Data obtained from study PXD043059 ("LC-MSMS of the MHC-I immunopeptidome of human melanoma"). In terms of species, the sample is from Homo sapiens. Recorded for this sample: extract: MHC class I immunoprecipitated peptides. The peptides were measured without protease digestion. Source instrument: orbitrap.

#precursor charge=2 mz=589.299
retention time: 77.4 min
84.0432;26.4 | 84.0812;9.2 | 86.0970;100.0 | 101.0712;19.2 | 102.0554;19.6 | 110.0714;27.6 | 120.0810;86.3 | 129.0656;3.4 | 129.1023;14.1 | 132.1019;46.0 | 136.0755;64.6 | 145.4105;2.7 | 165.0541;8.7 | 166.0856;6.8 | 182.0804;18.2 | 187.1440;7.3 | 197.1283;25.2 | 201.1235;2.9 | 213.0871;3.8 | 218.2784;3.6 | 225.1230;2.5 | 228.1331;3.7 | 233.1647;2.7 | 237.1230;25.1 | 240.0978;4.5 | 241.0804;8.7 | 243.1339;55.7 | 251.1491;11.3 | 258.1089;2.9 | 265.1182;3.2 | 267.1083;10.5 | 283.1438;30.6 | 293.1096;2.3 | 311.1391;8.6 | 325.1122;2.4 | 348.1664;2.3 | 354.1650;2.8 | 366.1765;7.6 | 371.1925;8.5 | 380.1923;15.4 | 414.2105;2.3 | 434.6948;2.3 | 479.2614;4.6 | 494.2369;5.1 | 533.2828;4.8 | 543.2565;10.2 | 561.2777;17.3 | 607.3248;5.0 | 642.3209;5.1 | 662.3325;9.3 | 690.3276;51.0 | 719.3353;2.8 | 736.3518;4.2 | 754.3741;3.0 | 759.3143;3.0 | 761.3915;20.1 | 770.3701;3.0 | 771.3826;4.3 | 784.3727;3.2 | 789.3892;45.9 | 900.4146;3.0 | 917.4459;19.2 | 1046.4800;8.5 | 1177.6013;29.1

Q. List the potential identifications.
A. {"FYIHEVQEL": "very strong, 99%"}

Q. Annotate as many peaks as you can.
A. 84.0432 is immonium E-H2O; 86.0970 is immonium L/I; 101.0712 is immonium Q; 102.0554 is immonium E; 110.0714 is immonium H; 120.0810 is immonium F; 132.1019 is y1+; 136.0755 is immonium Y; 228.1331 is internal VQ; 240.0978 is internal QE-H2O; 243.1339 is y2-H2O+; 251.1491 is internal IH; 258.1089 is internal QE; 267.1083 is internal HE; 283.1438 is a2+; 311.1391 is b2+; 348.1664 is internal HEV-H2O; 366.1765 is internal HEV; 371.1925 is y3-H2O+; 380.1923 is internal IHE; 414.2105 is internal YIH; 479.2614 is internal IHEV; 494.2369 is internal HEVQ; 533.2828 is a4+; 543.2565 is internal YIHE; 561.2777 is b4+; 662.3325 is a5+; 690.3276 is b5+; 736.3518 is y6-H2O+; 754.3741 is y6+; 761.3915 is a6+; 771.3826 is b6-H2O+; 789.3892 is b6+; 900.4146 is b7-NH3+; 917.4459 is b7+; 1046.4800 is b8+

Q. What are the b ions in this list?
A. b2, b4, b5, b6, b7 and b8.

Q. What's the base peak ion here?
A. m/z 86.0970 is due to immonium L/I, that is, the immonium ion of leucine or isoleucine.

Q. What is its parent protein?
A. Probable E3 ubiquitin-protein ligase HERC4 (HERC4, Q5GLZ8), residues 616 to 624.

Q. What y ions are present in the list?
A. y1 and y6.